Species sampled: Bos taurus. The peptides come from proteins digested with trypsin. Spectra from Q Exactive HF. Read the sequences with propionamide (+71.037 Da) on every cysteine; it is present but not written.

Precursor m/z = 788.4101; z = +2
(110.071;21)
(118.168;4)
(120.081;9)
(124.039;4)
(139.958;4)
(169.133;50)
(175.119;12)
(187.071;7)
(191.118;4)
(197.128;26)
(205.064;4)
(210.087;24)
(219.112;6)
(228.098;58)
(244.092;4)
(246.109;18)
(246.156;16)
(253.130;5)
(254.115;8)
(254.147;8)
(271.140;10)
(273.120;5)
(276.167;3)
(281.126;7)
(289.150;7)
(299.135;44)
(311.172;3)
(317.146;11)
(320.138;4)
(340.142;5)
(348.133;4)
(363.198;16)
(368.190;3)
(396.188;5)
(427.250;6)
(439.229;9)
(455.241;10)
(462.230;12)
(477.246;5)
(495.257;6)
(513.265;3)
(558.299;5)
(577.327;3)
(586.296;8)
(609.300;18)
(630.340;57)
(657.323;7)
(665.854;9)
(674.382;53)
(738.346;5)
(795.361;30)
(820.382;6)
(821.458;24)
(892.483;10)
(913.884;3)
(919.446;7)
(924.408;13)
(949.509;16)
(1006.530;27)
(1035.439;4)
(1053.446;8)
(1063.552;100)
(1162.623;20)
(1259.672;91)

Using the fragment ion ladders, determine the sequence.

For the precursor at m/z 788.4101 in charge state 2+, the neutral mass is 1574.806 Da.

The y series is read from the C-terminus and starts from water plus a proton (19.018):
y1 175.119: +156.101 = R
y2 276.167: +101.048 = T
y3 363.198: +87.031 = S
y5 577.327: +214.129 = a gap that fits L/I + T (order open)
y6 674.382: +97.055 = P
y7 821.458: +147.076 = F
y8 892.483: +71.025 = A
y9 949.509: +57.026 = G
y10 1006.530: +57.021 = G
y11 1063.552: +57.022 = G
y12 1162.623: +99.071 = V
y13 1259.672: +97.049 = P
Subtract the last y ion from the whole peptide (MH+): 316.14 = residues left unassigned

b series read N-terminus first; origin at a proton (1.007):
b(n) 246.109: +245.102 = a gap that fits A + C(+71.04), or M + N (order open)
b(n) 317.146: +71.037 = A
b(n) 513.265: +196.119 = a gap that fits P + V (order open)

Together the steps give [245.102]APVGGGAFP[214.129]STR, with each open stretch written as its mass.

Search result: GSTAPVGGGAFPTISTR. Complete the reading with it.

- GST: calculated 245.101, observed 245.102
- TI: calculated 214.132, observed 214.129
Calculated mass 1574.805 Da; observed 1574.806 Da.

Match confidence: very strong
Peaks accounted for: 120.081 Imm-F, 169.133 internal-PV-CO, 175.119 y1+, 191.118 internal-AF-CO, 197.128 internal-PV, 219.112 internal-AF, 228.098 b3-H2O+, 246.109 b3+, 271.140 internal-VGGG, 276.167 y2+, 289.150 a4+, 299.135 b4-H2O+, 311.172 internal-PVGG, 317.146 b4+, 363.198 y3+, 368.190 internal-PVGGG, 396.188 b5-H2O+, 439.229 internal-PVGGGA, 495.257 b6-H2O+, 513.265 b6+, 577.327 y5+, 609.300 b8-H2O+, 630.340 y13++, 665.854 y14++, 674.382 y6+, 821.458 y7+, 892.483 y8+, 949.509 y9+, 1006.530 y10+, 1063.552 y11+, 1162.623 y12+, 1259.672 y13+